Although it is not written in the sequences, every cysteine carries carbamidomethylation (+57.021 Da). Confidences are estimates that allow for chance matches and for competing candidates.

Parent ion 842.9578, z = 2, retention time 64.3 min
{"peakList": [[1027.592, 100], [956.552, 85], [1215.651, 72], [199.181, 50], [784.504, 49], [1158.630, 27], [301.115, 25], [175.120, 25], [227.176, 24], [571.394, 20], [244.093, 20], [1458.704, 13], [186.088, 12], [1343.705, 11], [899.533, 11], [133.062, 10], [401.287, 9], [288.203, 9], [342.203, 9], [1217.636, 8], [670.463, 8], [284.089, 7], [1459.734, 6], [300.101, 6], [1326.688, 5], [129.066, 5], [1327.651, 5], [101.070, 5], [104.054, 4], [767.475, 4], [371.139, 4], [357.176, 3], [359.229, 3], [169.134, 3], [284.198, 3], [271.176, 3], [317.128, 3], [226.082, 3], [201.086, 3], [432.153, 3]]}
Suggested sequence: LLDQGMAGDNVGLLLR (0.99)
Modified residues: none
Precursor error: +1.9 ppm
Intensity explained: 90%
Backbone bonds with an ion: 13 of 15
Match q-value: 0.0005
Protein: Elongation factor Tu (tuf, A0AA87NW34)
Order not shown by the fragments: G12-L13
Fragment ions: Q immonium 101.070; M immonium 104.054; int(AG) 129.066; y1 175.120; int(QG) 186.088; a2 199.181; b2 227.176; int(DQ) 244.093; y2-NH3 271.176; int(GLL) 284.198; y2 288.203; int(DQG) 301.115; int(QGM) 317.128; b3 342.203; int(LDQ) 357.176; y3 401.287; int(DQGM) 432.153; y5 571.394; y6 670.463; y7-NH3 767.475; y7 784.504; y8 899.533; y9 956.552; y10 1027.592; y11 1158.630; y12 1215.651; y13-NH3 1326.688; y13 1343.705

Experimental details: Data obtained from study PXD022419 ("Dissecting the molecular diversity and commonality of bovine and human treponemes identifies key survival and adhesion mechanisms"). Recorded for this sample: material: cell pellet. Enzymatic digestion was performed using trypsin. Data acquired on Q Exactive.